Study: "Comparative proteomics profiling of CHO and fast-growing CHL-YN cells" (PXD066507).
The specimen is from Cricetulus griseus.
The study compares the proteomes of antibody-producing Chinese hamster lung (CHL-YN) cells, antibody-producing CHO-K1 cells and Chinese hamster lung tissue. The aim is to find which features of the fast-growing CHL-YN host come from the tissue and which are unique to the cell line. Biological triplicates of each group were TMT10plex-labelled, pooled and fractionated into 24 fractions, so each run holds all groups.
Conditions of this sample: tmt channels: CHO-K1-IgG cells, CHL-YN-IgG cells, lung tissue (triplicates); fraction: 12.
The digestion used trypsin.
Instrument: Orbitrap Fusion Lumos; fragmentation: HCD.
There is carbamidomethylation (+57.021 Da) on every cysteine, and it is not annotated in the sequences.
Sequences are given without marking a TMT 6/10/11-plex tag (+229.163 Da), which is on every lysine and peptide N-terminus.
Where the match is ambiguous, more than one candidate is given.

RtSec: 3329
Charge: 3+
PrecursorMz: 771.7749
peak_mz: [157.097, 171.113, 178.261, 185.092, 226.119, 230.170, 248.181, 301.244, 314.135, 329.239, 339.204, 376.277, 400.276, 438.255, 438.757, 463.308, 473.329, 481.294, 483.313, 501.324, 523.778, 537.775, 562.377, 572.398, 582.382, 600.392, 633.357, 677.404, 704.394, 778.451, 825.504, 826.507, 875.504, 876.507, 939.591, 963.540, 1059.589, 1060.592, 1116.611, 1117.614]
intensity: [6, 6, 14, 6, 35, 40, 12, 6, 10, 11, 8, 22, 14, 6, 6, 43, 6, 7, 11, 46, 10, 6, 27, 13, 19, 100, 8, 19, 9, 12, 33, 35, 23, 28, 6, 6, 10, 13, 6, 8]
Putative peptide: VATVPQLATSGPSPTDVSK (99%)
Modifications: only the fixed ones
Elemental formula: C96[13C]8H175N23[15N]2O33
Precursor error: +1.5 ppm
Share of listed intensity explained: 77%
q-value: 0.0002
Neutral mass: 2312.303 Da
Order not fixed by the main ion series: P5-Q6, L7-S10, P12-S13
Peak labels: y1 = 376.277, y2 = 463.308, y3 = 562.377, y4 = 677.404, y4²⁺ = 339.204, y5 = 778.451, y6 = 875.504, y6²⁺ = 438.255, y8 = 1059.589, y9 = 1116.611, b1 = 329.239, b2 = 400.276, b3 = 501.324, b4 = 600.392, b6 = 825.504, b3-H2O = 483.313, b4-H2O = 582.382, a1 = 301.244, a3 = 473.329, a4 = 572.398, internal-PS-CO = 157.097, internal-PS = 185.092, internal-PQ = 226.119, internal-PTD = 314.135, whole tag = 230.170, y6²⁺+i = 438.757, y9+i = 1117.614